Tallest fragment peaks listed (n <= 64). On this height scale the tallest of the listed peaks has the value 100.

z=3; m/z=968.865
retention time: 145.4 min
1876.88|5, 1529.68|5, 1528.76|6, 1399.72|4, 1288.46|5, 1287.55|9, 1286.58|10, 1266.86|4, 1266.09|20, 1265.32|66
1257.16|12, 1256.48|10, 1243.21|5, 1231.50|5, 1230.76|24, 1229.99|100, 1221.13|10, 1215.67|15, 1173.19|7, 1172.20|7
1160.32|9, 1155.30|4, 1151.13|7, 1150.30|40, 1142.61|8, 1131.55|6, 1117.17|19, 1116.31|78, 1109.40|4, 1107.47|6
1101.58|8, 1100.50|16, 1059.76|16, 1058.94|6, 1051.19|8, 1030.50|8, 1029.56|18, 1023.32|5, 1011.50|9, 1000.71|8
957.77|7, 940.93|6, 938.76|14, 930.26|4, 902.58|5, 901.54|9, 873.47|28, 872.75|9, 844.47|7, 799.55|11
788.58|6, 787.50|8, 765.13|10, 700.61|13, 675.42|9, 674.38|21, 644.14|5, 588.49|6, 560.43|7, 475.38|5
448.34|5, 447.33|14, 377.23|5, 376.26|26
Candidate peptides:
1. [+229.1629]-GTIDDLQQGELESFIQNLNLAK[+229.1629] (prob. 0.90)
Formula: C122[13C]8H212N30[15N]2O42 | Theoretical neutral mass: 2903.5646 Da | Intensity explained: 63% | Bonds covered: 13 of 21 | From protein: CCAAT/enhancer-binding protein zeta (Cebpz, P53569) | Taxon: Mus musculus | Observed mass: 2903.573 Da
Peak labels:
| m/z | ion |
|---|---|
| 376.26 | y1+ |
| 377.23 | y1+ iso1 |
| 447.33 | y2+ |
| 448.34 | y2+ iso1 |
| 560.43 | y3+ |
| 674.38 | y4+ |
| 675.42 | y4+ iso1 |
| 700.61 | b11++ |
| 765.13 | b12++ |
| 787.50 | y5+ |
| 799.55 | b13-H2O++ |
| 844.47 | b6+ |
| 901.54 | y6+ |
| 902.58 | y6+ iso1 |
| 938.76 | b15++ |
| 1011.50 | y7-H2O+ |
| 1029.56 | y7+ |
| 1030.50 | y7+ iso1 |
| 1059.76 | b17++ |
| 1100.50 | b8+ |
| 1101.58 | b8+ iso1 |
| 1116.31 | b18++ |
| 1142.61 | y8+ |
| 1221.13 | b20-H2O++ or b20-NH3++ |
| 1229.99 | b20++ |
| 1265.32 | b21++ |
| 1286.58 | b10+ |
| 1287.55 | b10+ iso1 |
| 1399.72 | b11+ |
| 1528.76 | b12+ |
| 1529.68 | b12+ iso1 |

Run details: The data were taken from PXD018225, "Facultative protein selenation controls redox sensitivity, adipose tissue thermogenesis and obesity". The specimen is from Mus musculus. Peptides were generated by digestion with trypsin. The mass spectrometer used was LTQ Orbitrap Velos, with CID as the fragmentation method. MS2 resolution: low (0.5 m/z tolerance).